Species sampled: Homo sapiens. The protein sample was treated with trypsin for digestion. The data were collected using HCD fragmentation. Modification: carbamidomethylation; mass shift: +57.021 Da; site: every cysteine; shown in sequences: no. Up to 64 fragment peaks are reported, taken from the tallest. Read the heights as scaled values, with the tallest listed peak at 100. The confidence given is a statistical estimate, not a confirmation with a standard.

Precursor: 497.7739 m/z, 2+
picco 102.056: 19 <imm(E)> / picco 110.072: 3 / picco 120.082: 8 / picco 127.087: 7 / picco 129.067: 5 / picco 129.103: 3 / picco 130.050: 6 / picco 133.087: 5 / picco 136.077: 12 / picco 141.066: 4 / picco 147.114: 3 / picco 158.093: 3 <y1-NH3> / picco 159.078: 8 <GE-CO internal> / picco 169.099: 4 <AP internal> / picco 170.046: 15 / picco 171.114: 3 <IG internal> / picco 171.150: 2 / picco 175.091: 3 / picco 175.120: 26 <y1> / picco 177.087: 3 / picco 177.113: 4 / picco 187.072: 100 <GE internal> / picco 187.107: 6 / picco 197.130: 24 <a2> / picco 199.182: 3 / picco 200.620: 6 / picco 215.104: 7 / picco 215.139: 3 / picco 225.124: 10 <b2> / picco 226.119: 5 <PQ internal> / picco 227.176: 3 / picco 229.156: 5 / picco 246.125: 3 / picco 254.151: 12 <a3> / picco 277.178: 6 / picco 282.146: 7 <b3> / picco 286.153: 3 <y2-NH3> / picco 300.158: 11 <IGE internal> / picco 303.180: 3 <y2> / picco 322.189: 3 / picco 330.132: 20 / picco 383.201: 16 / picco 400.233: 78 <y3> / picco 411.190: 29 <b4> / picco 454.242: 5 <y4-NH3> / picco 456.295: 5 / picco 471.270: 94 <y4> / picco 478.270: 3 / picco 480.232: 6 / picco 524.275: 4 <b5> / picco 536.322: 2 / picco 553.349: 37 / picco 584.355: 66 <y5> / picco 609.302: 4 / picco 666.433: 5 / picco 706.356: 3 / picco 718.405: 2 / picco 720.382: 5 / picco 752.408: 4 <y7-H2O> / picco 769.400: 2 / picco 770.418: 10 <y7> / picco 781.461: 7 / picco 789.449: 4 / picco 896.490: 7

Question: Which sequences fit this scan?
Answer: [Gln->pyro-Glu]-QIGEIAPQR [near certain]

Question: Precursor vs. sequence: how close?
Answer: Computed m/z 497.7694, giving +8.9 ppm error.

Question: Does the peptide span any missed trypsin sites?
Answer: Missed sites: 0.